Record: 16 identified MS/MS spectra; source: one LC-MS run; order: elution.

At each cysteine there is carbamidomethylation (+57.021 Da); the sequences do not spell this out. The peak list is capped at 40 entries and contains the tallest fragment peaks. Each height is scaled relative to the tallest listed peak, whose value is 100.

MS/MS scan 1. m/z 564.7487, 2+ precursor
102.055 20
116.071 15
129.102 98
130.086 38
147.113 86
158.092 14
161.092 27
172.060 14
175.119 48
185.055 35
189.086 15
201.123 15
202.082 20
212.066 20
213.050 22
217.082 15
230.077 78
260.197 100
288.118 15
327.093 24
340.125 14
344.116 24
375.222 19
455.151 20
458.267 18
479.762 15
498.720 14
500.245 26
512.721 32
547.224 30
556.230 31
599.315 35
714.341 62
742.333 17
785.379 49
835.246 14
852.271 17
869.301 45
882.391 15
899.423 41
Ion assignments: 147.11 -> y1, 260.20 -> y2, 375.22 -> y3, 599.32 -> y5, 714.34 -> y6, 785.38 -> y7, 899.42 -> y8, 230.08 -> b2, 344.12 -> b3, 869.30 -> b8, 129.10 -> y1-H2O, 130.09 -> y1-NH3, 882.39 -> y8-NH3, 498.72 -> y9-NH3^2, 212.07 -> b2-H2O, 213.05 -> b2-NH3, 327.09 -> b3-NH3, 852.27 -> b8-NH3, 202.08 -> a2, 556.23 -> precursor-NH3^2, 340.13 -> int(DSH), 455.15 -> int(DSHD)
Proposed sequence: DNNADSHDIK, probability 99%
Modifications: none
Theoretical neutral mass: 1127.4843 Da
Cleavages seen: 7 of 9
Species: Marchantia polymorpha

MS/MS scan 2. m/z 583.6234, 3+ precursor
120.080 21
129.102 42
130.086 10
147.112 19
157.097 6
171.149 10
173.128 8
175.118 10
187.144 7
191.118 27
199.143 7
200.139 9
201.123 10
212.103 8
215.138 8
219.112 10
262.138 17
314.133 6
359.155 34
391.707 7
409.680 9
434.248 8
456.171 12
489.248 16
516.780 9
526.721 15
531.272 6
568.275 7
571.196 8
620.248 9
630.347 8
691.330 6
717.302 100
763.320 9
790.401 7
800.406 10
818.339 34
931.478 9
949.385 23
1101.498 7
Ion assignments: 147.11 -> y1, 262.14 -> y2, 620.25 -> y5, 717.30 -> y6, 359.16 -> y6^2, 818.34 -> y7, 409.68 -> y7^2, 200.14 -> b2, 531.27 -> b5, 630.35 -> b6, 516.78 -> b10^2, 129.10 -> y1-H2O, 130.09 -> y1-NH3, 1101.50 -> y10-H2O, 800.41 -> b8-H2O, 173.13 -> int(TV-CO), 187.14 -> int(TL-CO), 201.12 -> int(TV), 212.10 -> int(PN), 215.14 -> int(TL), 456.17 -> int(PNED), 571.20 -> int(PNEDD)
Proposed sequence: AKETTVSTLTPNEDDK, probability 99%
Modifications: none
Theoretical neutral mass: 1747.8476 Da
Cleavages seen: 8 of 15

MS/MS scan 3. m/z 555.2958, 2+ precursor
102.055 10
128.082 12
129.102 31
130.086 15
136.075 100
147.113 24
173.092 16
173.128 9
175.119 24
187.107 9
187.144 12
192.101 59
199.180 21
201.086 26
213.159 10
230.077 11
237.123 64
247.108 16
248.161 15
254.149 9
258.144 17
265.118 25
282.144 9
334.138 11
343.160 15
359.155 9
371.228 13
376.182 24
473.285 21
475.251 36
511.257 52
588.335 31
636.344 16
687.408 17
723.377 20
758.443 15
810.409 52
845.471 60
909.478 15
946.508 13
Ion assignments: 147.11 -> y1, 376.18 -> y3, 475.25 -> y4, 588.34 -> y5, 687.41 -> y6, 758.44 -> y7, 845.47 -> y8, 265.12 -> b2, 129.10 -> y1-H2O, 130.09 -> y1-NH3, 359.16 -> y3-NH3, 247.11 -> b2-H2O, 334.14 -> b3-H2O, 237.12 -> a2, 213.16 -> int(VI), 230.08 -> int(ND), 258.14 -> int(SAV), 371.23 -> int(SAVI), 136.08 -> Imm-Y
Proposed sequence: YTSAVIVNDK, probability 99%
Modifications: none
Theoretical neutral mass: 1108.5764 Da
Cleavages seen: 7 of 9
Species: Marchantia polymorpha
Further peaks fit a co-eluting peptide: EAVSSYGIQR/2 at m/z 555.28, with 175.12 -> y1, 201.09 -> b2, 473.29 -> y4, 636.34 -> y5, 723.38 -> y6, 810.41 -> y7, 909.48 -> y8

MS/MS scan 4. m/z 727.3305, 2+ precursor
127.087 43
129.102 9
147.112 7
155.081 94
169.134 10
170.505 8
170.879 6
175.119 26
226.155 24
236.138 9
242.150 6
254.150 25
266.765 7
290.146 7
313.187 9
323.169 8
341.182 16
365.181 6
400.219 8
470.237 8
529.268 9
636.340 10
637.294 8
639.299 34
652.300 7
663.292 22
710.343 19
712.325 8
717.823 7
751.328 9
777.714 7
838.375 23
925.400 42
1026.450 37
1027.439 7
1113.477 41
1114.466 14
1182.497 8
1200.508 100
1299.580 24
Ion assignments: 175.12 -> y1, 290.15 -> y2, 637.29 -> y5, 838.38 -> y7, 925.40 -> y8, 1026.45 -> y9, 1113.48 -> y10, 1200.51 -> y11, 1299.58 -> y12, 155.08 -> b2, 254.15 -> b3, 341.18 -> b4, 1182.50 -> y11-H2O, 236.14 -> b3-H2O, 323.17 -> b4-H2O, 127.09 -> a2, 226.16 -> a3, 313.19 -> a4
Proposed sequence: GPVSSTSSNAFEDR, probability 99%
Modifications: none
Theoretical neutral mass: 1452.6481 Da
Cleavages seen: 9 of 13

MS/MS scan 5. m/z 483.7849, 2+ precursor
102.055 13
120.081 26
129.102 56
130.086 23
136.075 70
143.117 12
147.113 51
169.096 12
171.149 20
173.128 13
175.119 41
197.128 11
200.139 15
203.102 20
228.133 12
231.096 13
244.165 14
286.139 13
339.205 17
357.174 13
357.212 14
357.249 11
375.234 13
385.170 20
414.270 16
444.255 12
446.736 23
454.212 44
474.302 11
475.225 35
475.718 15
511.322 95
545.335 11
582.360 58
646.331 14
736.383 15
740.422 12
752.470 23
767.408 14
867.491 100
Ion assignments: 147.11 -> y1, 244.17 -> y2, 357.25 -> y3, 414.27 -> y4, 511.32 -> y5, 867.49 -> y8, 129.10 -> y1-H2O, 130.09 -> y1-NH3, 357.17 -> int(ENL), 102.06 -> Imm-E
Proposed sequence: VENLPGLPK, probability 99%
Modifications: none
Theoretical neutral mass: 965.5546 Da
Cleavages seen: 6 of 8
Species: Marchantia polymorpha

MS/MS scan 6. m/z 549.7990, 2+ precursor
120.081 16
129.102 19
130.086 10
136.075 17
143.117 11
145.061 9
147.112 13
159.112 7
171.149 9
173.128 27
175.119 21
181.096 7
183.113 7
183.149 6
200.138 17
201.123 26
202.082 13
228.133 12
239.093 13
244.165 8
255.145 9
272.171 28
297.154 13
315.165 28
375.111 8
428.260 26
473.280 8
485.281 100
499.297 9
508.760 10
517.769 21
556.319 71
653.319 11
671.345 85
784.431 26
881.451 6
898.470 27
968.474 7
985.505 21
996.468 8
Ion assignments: 175.12 -> y1, 272.17 -> y2, 428.26 -> y4, 499.30 -> y5, 556.32 -> y6, 784.43 -> y8, 898.47 -> y9, 985.51 -> y10, 201.12 -> b2, 315.17 -> b3, 255.15 -> y2-NH3, 881.45 -> y9-NH3, 968.47 -> y10-NH3, 183.11 -> b2-H2O, 297.15 -> b3-H2O, 653.32 -> b7-H2O, 173.13 -> a2, 200.14 -> int(NL-CO), 202.08 -> int(SN), 228.13 -> int(NL)
Proposed sequence: LSNLDGAGVPR, probability 99%
Modifications: none
Theoretical neutral mass: 1097.5829 Da
Cleavages seen: 8 of 10

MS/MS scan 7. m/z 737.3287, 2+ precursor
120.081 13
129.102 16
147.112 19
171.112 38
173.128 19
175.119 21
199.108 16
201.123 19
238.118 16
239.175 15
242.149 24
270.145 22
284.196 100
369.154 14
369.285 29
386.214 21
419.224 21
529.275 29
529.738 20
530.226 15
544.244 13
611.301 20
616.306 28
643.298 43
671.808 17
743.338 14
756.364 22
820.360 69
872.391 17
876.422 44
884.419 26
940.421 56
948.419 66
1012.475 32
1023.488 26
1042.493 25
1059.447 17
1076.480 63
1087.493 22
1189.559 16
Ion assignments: 147.11 -> y1, 419.22 -> y4, 940.42 -> y9, 1087.49 -> y10, 544.24 -> y10^2, 643.30 -> y12^2, 671.81 -> y13^2, 129.10 -> y1-H2O, 876.42 -> y9-CH4SO, 1023.49 -> y10-CH4SO, 611.30 -> y12-CH4SO^2, 369.15 -> b4-H2O, 120.08 -> Imm-F
Proposed sequence: MGPTFGAM[Oxidation]M[Oxidation]VSGQK, probability 90%
Modifications: oxidation on M8 and oxidation on M9
Theoretical neutral mass: 1472.6462 Da
Cleavages seen: 6 of 13
Species: Marchantia polymorpha
Further peaks fit a co-eluting peptide: IGLIQQGM[Oxidation]SPQER/2 at m/z 736.88, with 171.11 -> b2, 175.12 -> y1, 284.20 -> b3, 529.28 -> y4, 616.31 -> y5, 820.36 -> y7, 948.42 -> y8, 1076.48 -> y9, 1189.56 -> y10

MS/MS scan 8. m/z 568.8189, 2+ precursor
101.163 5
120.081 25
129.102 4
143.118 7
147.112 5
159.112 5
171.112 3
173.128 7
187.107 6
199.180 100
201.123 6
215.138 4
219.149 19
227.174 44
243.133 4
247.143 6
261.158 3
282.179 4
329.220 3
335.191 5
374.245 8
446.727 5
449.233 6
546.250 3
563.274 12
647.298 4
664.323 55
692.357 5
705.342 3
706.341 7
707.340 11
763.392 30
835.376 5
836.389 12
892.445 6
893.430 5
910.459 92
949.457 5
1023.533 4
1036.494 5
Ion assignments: 147.11 -> y1, 335.19 -> y3, 449.23 -> y4, 563.27 -> y5, 664.32 -> y6, 763.39 -> y7, 910.46 -> y8, 227.17 -> b2, 374.25 -> b3, 129.10 -> y1-H2O, 546.25 -> y5-NH3, 647.30 -> y6-NH3, 892.45 -> y8-H2O, 893.43 -> y8-NH3, 446.73 -> y8-H2O^2, 199.18 -> a2, 173.13 -> int(VT-CO), 201.12 -> int(VT), 219.15 -> int(FV-CO), 247.14 -> int(FV), 261.16 -> int(IF), 120.08 -> Imm-F
Proposed sequence: LIFVTNNSTK, probability 99%
Modifications: none
Theoretical neutral mass: 1135.6237 Da
Cleavages seen: 7 of 9

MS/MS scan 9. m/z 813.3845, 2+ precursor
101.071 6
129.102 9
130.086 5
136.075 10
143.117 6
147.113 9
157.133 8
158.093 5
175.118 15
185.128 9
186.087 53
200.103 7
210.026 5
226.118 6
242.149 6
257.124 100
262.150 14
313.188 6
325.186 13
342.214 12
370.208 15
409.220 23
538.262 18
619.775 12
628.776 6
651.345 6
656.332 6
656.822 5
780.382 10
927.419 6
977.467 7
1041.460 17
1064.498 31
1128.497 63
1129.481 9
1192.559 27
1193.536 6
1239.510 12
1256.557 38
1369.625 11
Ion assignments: 175.12 -> y1, 262.15 -> y2, 409.22 -> y3, 538.26 -> y4, 651.35 -> y5, 780.38 -> y6, 927.42 -> y7, 1041.46 -> y8, 1128.50 -> y9, 1256.56 -> y10, 628.78 -> y10^2, 1369.63 -> y11, 186.09 -> b2, 257.12 -> b3, 370.21 -> b4, 977.47 -> y8-CH4SO, 1064.50 -> y9-CH4SO, 1192.56 -> y10-CH4SO, 619.78 -> y10-H2O^2, 158.09 -> a2, 342.21 -> a4, 157.13 -> int(AL-CO), 185.13 -> int(AL), 242.15 -> int(LQ), 313.19 -> int(ALQ), 101.07 -> Imm-Q
Proposed sequence: ANALQSNM[Oxidation]ELEFSR, probability 99%
Modifications: oxidation on M8
Theoretical neutral mass: 1624.7515 Da
Cleavages seen: 12 of 13
Species: Marchantia polymorpha

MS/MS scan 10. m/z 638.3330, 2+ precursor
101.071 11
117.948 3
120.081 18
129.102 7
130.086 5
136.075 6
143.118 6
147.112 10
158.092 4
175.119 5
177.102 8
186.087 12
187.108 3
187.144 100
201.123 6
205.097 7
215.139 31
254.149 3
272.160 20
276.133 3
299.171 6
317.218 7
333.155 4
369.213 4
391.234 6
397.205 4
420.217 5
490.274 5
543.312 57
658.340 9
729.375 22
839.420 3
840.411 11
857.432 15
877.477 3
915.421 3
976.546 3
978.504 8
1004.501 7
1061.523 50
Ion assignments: 147.11 -> y1, 317.22 -> y3, 543.31 -> y5, 658.34 -> y6, 729.38 -> y7, 857.43 -> y8, 1004.50 -> y9, 1061.52 -> y10, 215.14 -> b2, 272.16 -> b3, 129.10 -> y1-H2O, 130.09 -> y1-NH3, 839.42 -> y8-H2O, 840.41 -> y8-NH3, 420.22 -> y8-H2O^2, 254.15 -> b3-H2O, 187.14 -> a2, 177.10 -> int(GF-CO), 205.10 -> int(GF), 276.13 -> int(FQ), 333.16 -> int(GFQ), 397.21 -> int(PEGI), 101.07 -> Imm-Q, 120.08 -> Imm-F
Proposed sequence: TLGFQADPEGIK, probability 99%
Modifications: none
Theoretical neutral mass: 1274.6507 Da
Cleavages seen: 8 of 11
Species: Marchantia polymorpha

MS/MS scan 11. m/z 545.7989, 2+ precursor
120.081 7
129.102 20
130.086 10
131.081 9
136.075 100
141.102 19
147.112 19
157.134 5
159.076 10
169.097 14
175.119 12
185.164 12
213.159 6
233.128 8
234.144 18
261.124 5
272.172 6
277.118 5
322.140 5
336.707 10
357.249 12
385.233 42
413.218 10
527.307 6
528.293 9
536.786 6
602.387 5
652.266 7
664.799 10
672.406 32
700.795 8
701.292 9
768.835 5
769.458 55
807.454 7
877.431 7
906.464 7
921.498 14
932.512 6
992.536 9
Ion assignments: 147.11 -> y1, 357.25 -> y3, 672.41 -> y6, 336.71 -> y6^2, 769.46 -> y7, 385.23 -> y7^2, 159.08 -> b2, 322.14 -> b3, 129.10 -> y1-H2O, 130.09 -> y1-NH3, 131.08 -> a2, 141.10 -> int(PA-CO), 169.10 -> int(PA), 233.13 -> int(YP-CO), 261.12 -> int(YP), 413.22 -> int(PPAF), 120.08 -> Imm-F, 136.08 -> Imm-Y
Proposed sequence: SAYPPAFPLK, probability 99%
Modifications: none
Theoretical neutral mass: 1089.5859 Da
Cleavages seen: 5 of 9
Species: Marchantia polymorpha

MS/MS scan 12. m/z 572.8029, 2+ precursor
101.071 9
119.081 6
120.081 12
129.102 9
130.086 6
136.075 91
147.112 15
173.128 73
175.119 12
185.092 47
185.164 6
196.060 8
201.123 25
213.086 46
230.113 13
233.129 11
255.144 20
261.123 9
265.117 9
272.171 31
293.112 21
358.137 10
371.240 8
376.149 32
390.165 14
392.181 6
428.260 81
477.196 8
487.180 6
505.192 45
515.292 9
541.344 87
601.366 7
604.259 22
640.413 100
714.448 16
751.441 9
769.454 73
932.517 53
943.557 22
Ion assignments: 175.12 -> y1, 272.17 -> y2, 371.24 -> y3, 428.26 -> y4, 541.34 -> y5, 640.41 -> y6, 769.45 -> y7, 932.52 -> y8, 515.29 -> y9^2, 213.09 -> b2, 376.15 -> b3, 505.19 -> b4, 604.26 -> b5, 255.14 -> y2-NH3, 751.44 -> y7-H2O, 358.14 -> b3-H2O, 487.18 -> b4-H2O, 185.09 -> a2, 477.20 -> a4, 233.13 -> int(PY-CO), 261.12 -> int(PY), 265.12 -> int(YE-CO), 293.11 -> int(YE), 390.17 -> int(PYE), 392.18 -> int(YEV), 136.08 -> Imm-Y
Proposed sequence: DPYEVLGVPR, probability 99%
Modifications: none
Theoretical neutral mass: 1143.5924 Da
Cleavages seen: 9 of 9
Species: Marchantia polymorpha

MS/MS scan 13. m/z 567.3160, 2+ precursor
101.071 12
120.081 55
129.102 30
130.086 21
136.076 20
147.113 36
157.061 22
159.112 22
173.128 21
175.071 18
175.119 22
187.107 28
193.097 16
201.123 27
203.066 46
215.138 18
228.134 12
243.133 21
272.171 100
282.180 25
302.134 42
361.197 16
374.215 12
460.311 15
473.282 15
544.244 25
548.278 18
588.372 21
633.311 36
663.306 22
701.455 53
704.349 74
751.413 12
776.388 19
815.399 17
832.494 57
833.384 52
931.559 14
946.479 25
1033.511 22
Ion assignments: 147.11 -> y1, 460.31 -> y4, 588.37 -> y5, 701.46 -> y6, 832.49 -> y7, 931.56 -> y8, 203.07 -> b2, 302.13 -> b3, 129.10 -> y1-H2O, 130.09 -> y1-NH3, 175.07 -> a2, 101.07 -> Imm-Q
Proposed sequence: SDVMLQSLIK, probability 99%
Modifications: none
Theoretical neutral mass: 1132.6162 Da
Cleavages seen: 6 of 9
Species: Marchantia polymorpha
Further peaks fit a co-eluting peptide: VSLEACVQAR/2 at m/z 566.79, with 175.12 -> y1, 187.11 -> b2, 374.22 -> y3, 473.28 -> y4, 633.31 -> y5, 704.35 -> y6, 946.48 -> y8, 1033.51 -> y9

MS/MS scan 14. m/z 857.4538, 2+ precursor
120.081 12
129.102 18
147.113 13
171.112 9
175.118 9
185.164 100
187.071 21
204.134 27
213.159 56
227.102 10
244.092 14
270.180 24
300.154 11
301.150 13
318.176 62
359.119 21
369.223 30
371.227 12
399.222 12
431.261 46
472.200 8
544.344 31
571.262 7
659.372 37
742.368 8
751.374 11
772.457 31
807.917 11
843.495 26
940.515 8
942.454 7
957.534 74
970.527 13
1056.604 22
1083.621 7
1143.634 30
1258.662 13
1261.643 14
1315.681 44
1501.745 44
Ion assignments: 147.11 -> y1, 204.13 -> y2, 318.18 -> y3, 431.26 -> y4, 544.34 -> y5, 659.37 -> y6, 772.46 -> y7, 843.50 -> y8, 957.53 -> y9, 1056.60 -> y10, 1143.63 -> y11, 1258.66 -> y12, 1315.68 -> y13, 1501.75 -> y15, 751.37 -> y15^2, 807.92 -> y16^2, 213.16 -> b2, 270.18 -> b3, 399.22 -> b4, 942.45 -> b10, 129.10 -> y1-H2O, 301.15 -> y3-NH3, 940.52 -> y9-NH3, 742.37 -> y15-H2O^2, 185.16 -> a2, 371.23 -> a4, 171.11 -> int(LG), 187.07 -> int(GE), 244.09 -> int(GEG), 300.15 -> int(LGE), 359.12 -> int(GEGD)
Proposed sequence: VLGEGDSVNALDIINGK, probability 99%
Modifications: none
Theoretical neutral mass: 1712.8945 Da
Cleavages seen: 16 of 16
Species: Marchantia polymorpha

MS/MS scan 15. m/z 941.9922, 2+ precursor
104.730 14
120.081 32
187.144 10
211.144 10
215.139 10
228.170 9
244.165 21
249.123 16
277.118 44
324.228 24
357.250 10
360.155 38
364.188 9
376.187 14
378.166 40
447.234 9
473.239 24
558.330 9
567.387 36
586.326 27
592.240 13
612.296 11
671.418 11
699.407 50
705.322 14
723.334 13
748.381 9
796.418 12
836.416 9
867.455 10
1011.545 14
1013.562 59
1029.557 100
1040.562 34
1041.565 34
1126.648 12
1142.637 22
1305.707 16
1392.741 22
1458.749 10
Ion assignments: 748.38 -> y7, 1029.56 -> y10, 1142.64 -> y11, 1305.71 -> y12, 1392.74 -> y13, 277.12 -> b2, 378.17 -> b3, 1011.55 -> y10-H2O, 360.16 -> b3-H2O, 473.24 -> b4-H2O, 723.33 -> b6-H2O, 836.42 -> b7-H2O, 249.12 -> a2, 187.14 -> int(TL-CO), 211.14 -> int(LP), 215.14 -> int(TL), 364.19 -> int(LSY), 612.30 -> int(PALSQD), 120.08 -> Imm-F
Proposed sequence: FETLSYLPALSQDSLAK, probability 90%
Modifications: none
Theoretical neutral mass: 1881.9724 Da
Cleavages seen: 7 of 16
Species: Marchantia polymorpha

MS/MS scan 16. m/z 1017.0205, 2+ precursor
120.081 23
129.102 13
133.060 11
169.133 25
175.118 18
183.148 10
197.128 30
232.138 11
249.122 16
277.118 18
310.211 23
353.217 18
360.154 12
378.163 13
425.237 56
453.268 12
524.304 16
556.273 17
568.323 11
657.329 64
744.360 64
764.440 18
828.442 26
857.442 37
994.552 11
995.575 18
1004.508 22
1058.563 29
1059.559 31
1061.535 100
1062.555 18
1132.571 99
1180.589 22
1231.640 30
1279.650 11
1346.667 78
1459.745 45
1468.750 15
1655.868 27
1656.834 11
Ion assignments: 175.12 -> y1, 232.14 -> y2, 657.33 -> y6, 744.36 -> y7, 857.44 -> y8, 1004.51 -> y9, 1061.54 -> y10, 1132.57 -> y11, 1231.64 -> y12, 1346.67 -> y13, 1459.75 -> y14, 1655.87 -> y16, 828.44 -> y16^2, 277.12 -> b2, 378.16 -> b3, 360.15 -> b3-H2O, 556.27 -> b5-H2O, 249.12 -> a2, 169.13 -> int(PV-CO), 197.13 -> int(PV), 310.21 -> int(PVI), 425.24 -> int(PVID), 524.30 -> int(PVIDV), 120.08 -> Imm-F
Proposed sequence: EFTPVIDVAGFLSPAQEGR, probability 99%
Modifications: none
Theoretical neutral mass: 2032.0266 Da
Cleavages seen: 13 of 18
Species: Marchantia polymorpha

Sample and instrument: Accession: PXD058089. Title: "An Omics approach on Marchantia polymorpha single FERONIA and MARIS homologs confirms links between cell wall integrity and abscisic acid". Sample from Marchantia polymorpha. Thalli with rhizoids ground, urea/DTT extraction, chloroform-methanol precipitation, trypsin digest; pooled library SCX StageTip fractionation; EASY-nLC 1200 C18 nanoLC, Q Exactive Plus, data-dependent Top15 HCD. Peptides were produced with trypsin as the protease. These are HCD spectra acquired on Q Exactive Plus.